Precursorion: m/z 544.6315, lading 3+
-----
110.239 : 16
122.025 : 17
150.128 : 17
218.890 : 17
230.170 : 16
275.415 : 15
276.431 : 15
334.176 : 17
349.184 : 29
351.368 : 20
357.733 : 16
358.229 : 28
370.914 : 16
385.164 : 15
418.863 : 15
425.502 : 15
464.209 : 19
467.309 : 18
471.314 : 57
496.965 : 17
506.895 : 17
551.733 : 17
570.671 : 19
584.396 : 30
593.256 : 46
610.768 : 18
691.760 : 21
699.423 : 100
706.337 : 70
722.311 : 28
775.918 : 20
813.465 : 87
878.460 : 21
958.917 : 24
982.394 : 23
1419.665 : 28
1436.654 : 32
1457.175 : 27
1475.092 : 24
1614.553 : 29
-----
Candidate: (+229.16)-QLIDNILEDSSR [very strong, 99%]
Formula: C66[13C]4H119N18[15N]O25
Calculated monoisotopic mass: 1630.8729 Da
Precursor mass error: -0.1 ppm
Explained intensity: 45%
Backbone bonds with an ion: 9 of 11
Protein: Tektin (MGAL_10B089700, A0A8B6FPY5)
Observed mass: 1630.873 Da
Order taken from the database: S10-R12
Peak assignments:
699.423 b4
813.465 b5
706.337 y6
471.314 b2
593.256 y5
584.396 b3
349.184 y3
358.229 b1
464.209 y4
230.170 intact tag

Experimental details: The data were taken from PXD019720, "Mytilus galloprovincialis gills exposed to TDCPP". In terms of species, the sample is from Mytilus galloprovincialis. The sample: run type: fraction series; material: gills; mixed conditions: control, solvent control (acetone) and TDCPP 10 µg/L at 7 and 28 days; extract: high pH reversed-phase peptide fraction; fraction: fraction 3. Cleaved with trypsin. The spectra were recorded on LTQ Orbitrap Elite.